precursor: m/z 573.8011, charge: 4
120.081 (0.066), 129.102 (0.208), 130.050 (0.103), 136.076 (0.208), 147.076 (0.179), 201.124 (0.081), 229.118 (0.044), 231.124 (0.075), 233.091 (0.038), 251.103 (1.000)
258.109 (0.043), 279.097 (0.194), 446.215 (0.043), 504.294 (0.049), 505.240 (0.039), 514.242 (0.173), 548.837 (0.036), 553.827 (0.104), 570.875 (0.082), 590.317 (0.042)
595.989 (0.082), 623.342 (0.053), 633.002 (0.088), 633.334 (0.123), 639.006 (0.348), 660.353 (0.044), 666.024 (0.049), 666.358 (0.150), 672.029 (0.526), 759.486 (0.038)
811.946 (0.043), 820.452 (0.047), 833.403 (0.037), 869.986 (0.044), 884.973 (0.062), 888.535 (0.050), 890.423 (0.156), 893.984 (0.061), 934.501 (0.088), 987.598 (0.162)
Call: DYVEFTRILKHGAKDKDEQ 90%
Formula: C101H158N28O33
Share of listed intensity explained: 66%
Bonds covered: 7 of 18
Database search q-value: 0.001
Protein: Myosin regulatory light chain sqh (LOC113502818, A0A7E5WI08)
Protein's organism: Trichoplusia ni
Order taken from the database: D1-Y2, F5-K10, A13-E18
Identified fragments: 251.103 a2; 672.029 y17+++; 639.006 y16+++; 136.076 Y immonium; 279.097 b2; 147.076 y1; 514.242 y9++; 890.423 y8; 130.050 y1-NH3; 595.989 y15+++; 201.124 int VE-CO; 120.081 F immonium; 884.973 y15-NH3++; 229.118 int VE; 258.109 y2-H2O; 505.240 y9-H2O++; 833.403 y7

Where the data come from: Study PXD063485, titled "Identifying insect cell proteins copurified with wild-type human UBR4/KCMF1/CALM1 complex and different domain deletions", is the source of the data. The sample originates from Trichoplusia ni. Sample details: strain: High Five cells; material: purified recombinant human UBR4/KCMF1/CALM1 complex with copurified insect proteins; extract: HisTrap affinity and size-exclusion purification. For digestion, Asp-N was used. Which instrument and fragmentation? Orbitrap Exploris 480 and HCD.